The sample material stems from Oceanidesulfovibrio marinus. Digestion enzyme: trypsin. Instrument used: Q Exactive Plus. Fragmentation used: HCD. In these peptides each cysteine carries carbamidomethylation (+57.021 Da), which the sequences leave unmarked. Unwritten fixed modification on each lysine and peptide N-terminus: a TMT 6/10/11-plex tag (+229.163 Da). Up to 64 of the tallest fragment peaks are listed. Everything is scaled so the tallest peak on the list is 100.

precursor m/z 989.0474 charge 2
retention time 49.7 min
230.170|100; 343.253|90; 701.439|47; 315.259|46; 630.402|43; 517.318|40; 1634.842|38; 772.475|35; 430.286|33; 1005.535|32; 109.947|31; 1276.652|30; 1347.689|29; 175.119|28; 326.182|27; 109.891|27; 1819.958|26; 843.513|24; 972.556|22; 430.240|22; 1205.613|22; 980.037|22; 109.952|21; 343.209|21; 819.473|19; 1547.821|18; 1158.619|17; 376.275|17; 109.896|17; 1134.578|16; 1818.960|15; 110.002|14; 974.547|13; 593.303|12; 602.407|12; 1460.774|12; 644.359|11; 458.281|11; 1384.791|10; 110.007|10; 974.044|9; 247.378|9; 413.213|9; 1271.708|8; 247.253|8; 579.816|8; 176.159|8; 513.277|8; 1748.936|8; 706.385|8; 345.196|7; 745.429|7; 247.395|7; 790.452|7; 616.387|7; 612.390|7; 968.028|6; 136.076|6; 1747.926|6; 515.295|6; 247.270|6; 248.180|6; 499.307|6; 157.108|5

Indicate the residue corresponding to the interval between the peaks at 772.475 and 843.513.
Taking the difference yields 71.038, in agreement with alanine (A), residue mass 71.037.

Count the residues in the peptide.
It contains 17 residues.

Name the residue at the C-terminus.
It is arginine (R).

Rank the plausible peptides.
ISSLAAAEGELLYSPAR (99%)

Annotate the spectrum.
136.076 -> Imm-Y; 157.108 -> y1-H2O; 175.119 -> y1; 230.170 -> tag ion; 315.259 -> a1; 326.182 -> y3-NH3; 343.209 -> y3; 343.253 -> b1; 413.213 -> y4-NH3; 430.240 -> y4; 430.286 -> b2; 499.307 -> b3-H2O; 517.318 -> b3; 593.303 -> y5; 602.407 -> a4; 612.390 -> b4-H2O; 630.402 -> b4; 701.439 -> b5; 706.385 -> y6; 772.475 -> b6; 819.473 -> y7; 843.513 -> b7; 972.556 -> b8; 980.037 -> precursor-H2O(2+); 1005.535 -> y9; 1134.578 -> y10; 1158.619 -> b10; 1205.613 -> y11; 1271.708 -> b11; 1276.652 -> y12; 1347.689 -> y13; 1384.791 -> b12; 1460.774 -> y14; 1634.842 -> y16